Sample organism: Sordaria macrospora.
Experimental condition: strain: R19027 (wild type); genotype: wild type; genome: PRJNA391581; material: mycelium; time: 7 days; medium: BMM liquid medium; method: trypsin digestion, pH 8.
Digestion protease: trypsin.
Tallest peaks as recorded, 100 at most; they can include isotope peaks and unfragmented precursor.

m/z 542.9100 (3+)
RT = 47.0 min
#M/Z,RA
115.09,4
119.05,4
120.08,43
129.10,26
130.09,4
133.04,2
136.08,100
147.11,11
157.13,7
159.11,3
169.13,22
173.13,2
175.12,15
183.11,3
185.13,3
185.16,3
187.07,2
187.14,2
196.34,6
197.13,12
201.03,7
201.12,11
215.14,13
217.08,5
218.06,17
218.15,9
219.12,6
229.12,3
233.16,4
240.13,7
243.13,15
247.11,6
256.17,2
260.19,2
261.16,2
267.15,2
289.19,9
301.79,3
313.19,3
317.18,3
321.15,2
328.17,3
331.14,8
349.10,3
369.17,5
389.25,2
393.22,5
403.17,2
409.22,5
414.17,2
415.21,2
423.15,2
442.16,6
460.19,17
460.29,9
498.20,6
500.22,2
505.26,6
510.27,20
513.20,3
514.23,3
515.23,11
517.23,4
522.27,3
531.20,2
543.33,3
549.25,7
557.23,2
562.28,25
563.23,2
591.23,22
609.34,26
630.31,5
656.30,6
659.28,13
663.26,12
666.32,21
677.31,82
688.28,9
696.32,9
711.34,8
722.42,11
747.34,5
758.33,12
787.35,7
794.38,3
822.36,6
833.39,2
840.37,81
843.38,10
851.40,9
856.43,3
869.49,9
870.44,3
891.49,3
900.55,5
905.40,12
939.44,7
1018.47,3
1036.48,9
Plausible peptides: {"GC[Carbamidomethyl]LEMPVYN[Deamidated]GSEAAK": "99%"}
Mods: carbamidomethylation on C2 and deamidation on N9
Mass error: +1.0 ppm
Matched intensity: 54%
Cleavages seen: 12 of 14
Source protein: Actin-related protein 2/3 complex subunit 5 (SMACR_09493, A0A8S8Z9M2)
Residues whose order the peaks leave open: G1-C2, S11-E12
Ions assigned:
- 129.10: y1-18
- 130.09: y1-17
- 133.04: immonium C(cam)
- 136.08: immonium Y
- 147.11: y1
- 169.13: internal-PV-28
- 197.13: internal-PV
- 201.12: y2-17
- 215.14: internal-LE-28
- 217.08: internal-SE
- 218.06: b2
- 218.15: y2
- 243.13: internal-LE
- 289.19: y3
- 328.17: internal-MPV
- 331.14: b3
- 403.17: internal-C[Carbamidomethyl]LE
- 423.15: internal-YN[Deamidated]GS
- 460.19: b4
- 505.26: y5
- 562.28: y6
- 563.23: a5
- 591.23: b5
- 677.31: y7
- 688.28: b6
- 787.35: b7
- 822.36: y8-18
- 840.37: y8
- 939.44: y9